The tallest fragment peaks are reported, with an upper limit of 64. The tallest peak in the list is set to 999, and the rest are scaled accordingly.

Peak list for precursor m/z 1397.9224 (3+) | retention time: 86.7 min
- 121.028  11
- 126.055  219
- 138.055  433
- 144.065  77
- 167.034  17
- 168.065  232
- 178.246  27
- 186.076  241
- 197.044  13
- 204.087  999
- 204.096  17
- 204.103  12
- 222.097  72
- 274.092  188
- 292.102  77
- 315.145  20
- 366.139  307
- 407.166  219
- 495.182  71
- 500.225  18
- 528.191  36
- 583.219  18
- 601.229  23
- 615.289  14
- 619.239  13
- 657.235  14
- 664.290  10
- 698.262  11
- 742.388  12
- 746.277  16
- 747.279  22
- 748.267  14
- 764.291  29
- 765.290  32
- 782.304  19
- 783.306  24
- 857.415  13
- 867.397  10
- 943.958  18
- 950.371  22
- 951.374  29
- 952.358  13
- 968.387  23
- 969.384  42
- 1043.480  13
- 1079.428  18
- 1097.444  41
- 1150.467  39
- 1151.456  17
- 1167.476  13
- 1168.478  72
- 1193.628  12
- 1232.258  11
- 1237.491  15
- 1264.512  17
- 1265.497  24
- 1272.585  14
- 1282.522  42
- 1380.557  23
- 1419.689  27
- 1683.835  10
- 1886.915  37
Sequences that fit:
1) LANLTQGEDQYYLR carrying about 2508 Da of N-glycan of unsettled composition	0.90
Marked peaks: 138.055 (ox HexNAc fragment), 144.065 (ox HexNAc fragment), 168.065 (ox HexNAc-2H2O), 186.076 (ox HexNAc-H2O), 204.087 (ox HexNAc), 366.139 (ox HexHexNAc), 528.191 (ox Hex2HexNAc), 742.388 (y5), 857.415 (y6), 943.958 (Y1++), 1043.480 (y8), 1272.585 (y10), 1683.835 (Y0), 1886.915 (Y1)

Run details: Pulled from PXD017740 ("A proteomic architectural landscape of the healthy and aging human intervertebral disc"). The sample is from Homo sapiens. Experimental condition: material: intervertebral disc; extract: 4M guanidine hydrochloride extract, tryptic peptides; fraction: high pH reversed-phase fraction 2. Digestion of the proteins employed trypsin. Spectra from Orbitrap Fusion Lumos, fragmentation method HCD.